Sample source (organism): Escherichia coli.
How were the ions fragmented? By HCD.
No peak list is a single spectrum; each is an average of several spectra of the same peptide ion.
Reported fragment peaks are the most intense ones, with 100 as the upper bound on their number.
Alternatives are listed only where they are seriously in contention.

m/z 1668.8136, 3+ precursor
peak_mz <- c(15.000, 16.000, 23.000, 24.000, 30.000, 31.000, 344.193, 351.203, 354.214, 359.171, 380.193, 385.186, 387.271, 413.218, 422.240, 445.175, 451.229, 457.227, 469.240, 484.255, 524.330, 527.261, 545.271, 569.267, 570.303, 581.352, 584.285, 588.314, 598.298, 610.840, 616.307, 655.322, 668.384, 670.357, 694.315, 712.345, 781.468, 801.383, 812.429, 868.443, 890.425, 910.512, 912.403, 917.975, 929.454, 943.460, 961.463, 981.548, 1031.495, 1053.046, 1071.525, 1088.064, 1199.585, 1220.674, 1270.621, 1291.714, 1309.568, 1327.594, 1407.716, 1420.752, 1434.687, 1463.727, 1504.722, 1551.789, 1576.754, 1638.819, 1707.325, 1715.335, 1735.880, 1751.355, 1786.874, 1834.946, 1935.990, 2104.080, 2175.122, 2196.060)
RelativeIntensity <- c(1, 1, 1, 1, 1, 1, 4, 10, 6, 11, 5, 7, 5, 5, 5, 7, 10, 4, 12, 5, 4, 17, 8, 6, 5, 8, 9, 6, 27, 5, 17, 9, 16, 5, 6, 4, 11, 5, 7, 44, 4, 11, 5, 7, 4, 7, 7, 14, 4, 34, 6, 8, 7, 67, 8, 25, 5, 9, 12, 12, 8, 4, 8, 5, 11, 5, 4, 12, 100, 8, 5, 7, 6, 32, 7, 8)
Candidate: AAPAASFPVMQQAYAAPMMQQPAQSNAAAPATVPSMEAPAAAEISGHIVR
Certainty: 0.99
Modified residues: none
Formula: C217H343N61O67S4
Monoisotopic mass: 5003.4191 Da
Matched intensity: 71%
Source protein: Biotin carboxyl carrier protein of acetyl-CoA carboxylase (accB, P0ABD8)
Position in protein: 35-84
Order taken from the database: A1-S6, P8-V9, M10-Q11, Y14-A15, P17-Q21, P22-A28, P30-A31, P39-A41, I48-R50
Matched peaks:
| m/z | ion |
|---|---|
| 344.193 | int(FPV) |
| 359.171 | int(VMQ) |
| 387.271 | y3 |
| 445.175 | int(PSME) |
| 451.229 | b6-H2O |
| 469.240 | b6 |
| 524.330 | y4 |
| 569.267 | int(PAQSNA) |
| 581.352 | y5 |
| 584.285 | int(PVMQQ) |
| 588.314 | a7 |
| 598.298 | b7-H2O |
| 610.840 | y12²⁺ |
| 616.307 | b7 |
| 655.322 | int(PVMQQA) |
| 668.384 | y6 |
| 781.468 | y7 |
| 812.429 | b9 |
| 868.443 | y17²⁺ |
| 910.512 | y8 |
| 917.975 | y18²⁺ |
| 981.548 | y9 |
| 1071.525 | b11 |
| 1088.064 | y22²⁺ |
| 1199.585 | b12 |
| 1220.674 | y12 |
| 1270.621 | b13 |
| 1291.714 | y13 |
| 1407.716 | y29²⁺ |
| 1420.752 | y14 |
| 1504.722 | b15 |
| 1551.789 | y15 |
| 1638.819 | y16 |
| 1715.335 | y34²⁺ |
| 1735.880 | y17 |
| 1834.946 | y18 |
| 1935.990 | y19 |
| 2104.080 | y21 |
| 2175.122 | y22 |